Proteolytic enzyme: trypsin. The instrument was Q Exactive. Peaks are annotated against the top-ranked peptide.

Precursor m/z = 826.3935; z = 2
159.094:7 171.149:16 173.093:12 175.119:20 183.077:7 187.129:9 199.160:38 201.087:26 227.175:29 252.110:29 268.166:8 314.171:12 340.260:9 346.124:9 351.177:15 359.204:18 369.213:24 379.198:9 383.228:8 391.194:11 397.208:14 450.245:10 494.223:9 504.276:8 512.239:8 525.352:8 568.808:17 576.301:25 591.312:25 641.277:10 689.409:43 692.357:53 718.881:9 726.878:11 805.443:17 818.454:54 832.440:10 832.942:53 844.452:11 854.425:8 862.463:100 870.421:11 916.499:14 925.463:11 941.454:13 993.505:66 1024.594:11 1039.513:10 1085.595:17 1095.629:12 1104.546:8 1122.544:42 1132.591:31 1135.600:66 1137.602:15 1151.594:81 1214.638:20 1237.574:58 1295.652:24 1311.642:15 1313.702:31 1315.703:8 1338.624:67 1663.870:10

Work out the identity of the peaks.
y1 (175.119), y3 (391.194), y4 (504.276), y5 (591.312), y6 (692.357), y7 (805.443), y8 (862.463), y9 (993.505), y10 (1122.544), y11 (1237.574), y12 (1338.624), b2 (201.087), b3 (314.171), y8-H2O (844.452), y10-H2O (1104.546), b2-H2O (183.077), b4-H2O (397.208), b5-H2O (512.239), b6-H2O (641.277), a2 (173.093), int TDE (346.124)

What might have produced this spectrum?
EALTDEMGLTSLTDR (0.99)

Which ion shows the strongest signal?
m/z 862.463 is due to y8, that is, the last 8 residues (GLTSLTDR), charge 1+.